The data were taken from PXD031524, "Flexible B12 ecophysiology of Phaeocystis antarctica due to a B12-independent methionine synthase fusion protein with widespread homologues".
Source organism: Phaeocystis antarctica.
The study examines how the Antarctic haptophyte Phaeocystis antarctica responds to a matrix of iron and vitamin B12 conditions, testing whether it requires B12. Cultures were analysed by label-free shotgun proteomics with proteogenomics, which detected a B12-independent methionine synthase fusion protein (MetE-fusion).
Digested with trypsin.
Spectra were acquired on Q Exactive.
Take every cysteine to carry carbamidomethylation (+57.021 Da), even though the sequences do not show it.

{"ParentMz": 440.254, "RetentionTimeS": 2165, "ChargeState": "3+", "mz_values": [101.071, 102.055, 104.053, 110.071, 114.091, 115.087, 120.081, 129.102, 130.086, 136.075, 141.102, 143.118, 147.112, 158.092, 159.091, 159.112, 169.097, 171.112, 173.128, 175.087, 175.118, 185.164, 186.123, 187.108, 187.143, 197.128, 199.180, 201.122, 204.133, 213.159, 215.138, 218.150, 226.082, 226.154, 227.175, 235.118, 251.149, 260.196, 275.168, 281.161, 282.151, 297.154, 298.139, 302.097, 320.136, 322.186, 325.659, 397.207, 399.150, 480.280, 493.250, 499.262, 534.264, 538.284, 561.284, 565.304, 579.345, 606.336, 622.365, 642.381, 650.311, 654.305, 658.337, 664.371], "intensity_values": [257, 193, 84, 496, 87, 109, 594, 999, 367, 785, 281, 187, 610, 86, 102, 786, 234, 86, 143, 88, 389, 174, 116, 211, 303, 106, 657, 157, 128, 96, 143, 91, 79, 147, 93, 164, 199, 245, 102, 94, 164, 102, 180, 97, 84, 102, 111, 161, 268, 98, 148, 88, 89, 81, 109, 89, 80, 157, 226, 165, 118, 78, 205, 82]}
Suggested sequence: LIQNVEPHLAGK (75%); alternatively something else (25%)
Measured neutral mass: 1317.740 Da
Peak annotations: [(129.102, "y1-H2O"), (199.180, "a2"), (147.112, "y1"), (110.071, "immonium H"), (130.086, "y1-NH3"), (101.071, "immonium Q"), (622.365, "y6"), (187.108, "y2-NH3"), (102.055, "immonium E"), (204.133, "y2"), (186.123, "y2-H2O"), (275.168, "y3"), (322.186, "int(HLA)"), (227.175, "b2")]